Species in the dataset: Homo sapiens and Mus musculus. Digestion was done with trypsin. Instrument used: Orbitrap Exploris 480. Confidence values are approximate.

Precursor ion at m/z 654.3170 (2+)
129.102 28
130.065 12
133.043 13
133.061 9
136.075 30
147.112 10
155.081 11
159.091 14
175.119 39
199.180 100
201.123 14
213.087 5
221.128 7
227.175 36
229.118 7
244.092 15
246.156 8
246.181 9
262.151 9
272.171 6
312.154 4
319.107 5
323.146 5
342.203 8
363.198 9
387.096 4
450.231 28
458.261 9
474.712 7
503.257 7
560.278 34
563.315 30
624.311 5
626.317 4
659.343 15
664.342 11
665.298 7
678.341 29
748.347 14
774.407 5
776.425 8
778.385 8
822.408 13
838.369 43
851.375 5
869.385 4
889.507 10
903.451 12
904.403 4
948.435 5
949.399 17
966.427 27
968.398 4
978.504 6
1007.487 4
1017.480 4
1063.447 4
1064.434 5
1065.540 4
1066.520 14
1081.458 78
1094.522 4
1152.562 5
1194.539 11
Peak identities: 199.180: a2; 1081.458: y9; 838.369: y7; 175.119: y1; 227.175: b2; 563.315: y5; 678.341: y6; 450.231: y4; 966.427: y8; 949.399: y8-NH3; 244.092: internal DQ; 201.123: internal LS; 133.043: C(cam) immonium; 1194.539: y10; 363.198: y3; 262.151: y2; 342.203: b3; 474.712: y8-H2O++; 229.118: internal LD; 1064.434: y9-NH3; 1063.447: y9-H2O
Best hit: LLDQC[Carbamidomethyl]DLSTSR
How sure: 99%
Other possibilities: none close
Monoisotopic mass: 1306.6187 Da; Precursor mass error: +0.6 ppm; Backbone bonds with an ion: 10 of 10; Order not shown by the fragments: none
Likely interfering peptide: NAHSATTWSGQYVGGAEAR (3+, m/z 654.97): 246.156: y2; 323.146: b3; 503.257: y5; 560.278: y6; 659.343: y7; 822.408: y8; 869.385: b8; 1007.487: y10; 1094.522: y11